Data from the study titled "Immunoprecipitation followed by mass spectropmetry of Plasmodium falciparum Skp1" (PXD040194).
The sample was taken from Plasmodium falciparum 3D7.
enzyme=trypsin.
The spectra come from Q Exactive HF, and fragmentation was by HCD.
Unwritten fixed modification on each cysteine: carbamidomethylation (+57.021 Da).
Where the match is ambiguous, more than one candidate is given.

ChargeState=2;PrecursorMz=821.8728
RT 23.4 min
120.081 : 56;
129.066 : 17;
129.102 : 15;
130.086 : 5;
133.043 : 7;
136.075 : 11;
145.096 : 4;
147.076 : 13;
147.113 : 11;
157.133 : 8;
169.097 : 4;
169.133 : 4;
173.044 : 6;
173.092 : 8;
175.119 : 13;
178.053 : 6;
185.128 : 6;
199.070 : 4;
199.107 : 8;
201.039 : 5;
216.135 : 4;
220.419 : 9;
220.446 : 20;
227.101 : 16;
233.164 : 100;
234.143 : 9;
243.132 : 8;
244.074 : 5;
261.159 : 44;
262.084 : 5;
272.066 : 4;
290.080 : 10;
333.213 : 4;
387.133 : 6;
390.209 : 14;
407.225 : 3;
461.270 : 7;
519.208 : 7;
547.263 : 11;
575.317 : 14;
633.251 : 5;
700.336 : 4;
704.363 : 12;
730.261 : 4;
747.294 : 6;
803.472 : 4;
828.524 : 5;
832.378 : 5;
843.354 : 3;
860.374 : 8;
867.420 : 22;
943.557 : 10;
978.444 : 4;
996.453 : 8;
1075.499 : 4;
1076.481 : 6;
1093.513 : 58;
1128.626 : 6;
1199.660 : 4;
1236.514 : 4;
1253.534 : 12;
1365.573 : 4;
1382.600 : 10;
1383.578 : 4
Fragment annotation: 147.113 y1 +K | 234.143 y2 +S | 461.270 y4 +NL | 575.317 y5 +N | 704.363 y6 +E | 867.420 y7 +Y | 996.453 y8 +E | 1093.513 y9 +P | 547.263 y9²⁺ | 1253.534 y10 +C | 1382.600 y11 +E | 261.159 b2 +FI | 390.209 b3 +E | 129.102 y1-H2O | 130.086 y1-NH3 | 216.135 y2-H2O | 978.444 y8-H2O | 1075.499 y9-H2O | 1076.481 y9-NH3 | 1236.514 y10-NH3 | 1365.573 y11-NH3 | 233.164 a2 | 199.107 internal PE-CO | 227.101 internal PE | 243.132 internal IE | 262.084 internal EC-CO | 290.080 internal EC | 387.133 internal ECP | 519.208 internal PEYE | 633.251 internal PEYEN | 747.294 internal PEYENN | 120.081 immonium F | 133.043 immonium C(cam) | 136.075 immonium Y
Best match: FIECPEYENNLSK - very strong
Calculated monoisotopic mass: 1641.7345 Da | Error: -2.1 ppm | Matched intensity: 72% | Bond coverage: 10 of 12 | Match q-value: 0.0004 | Species: Plasmodium falciparum | Residues the ladder does not order: F1-I2, N10-L11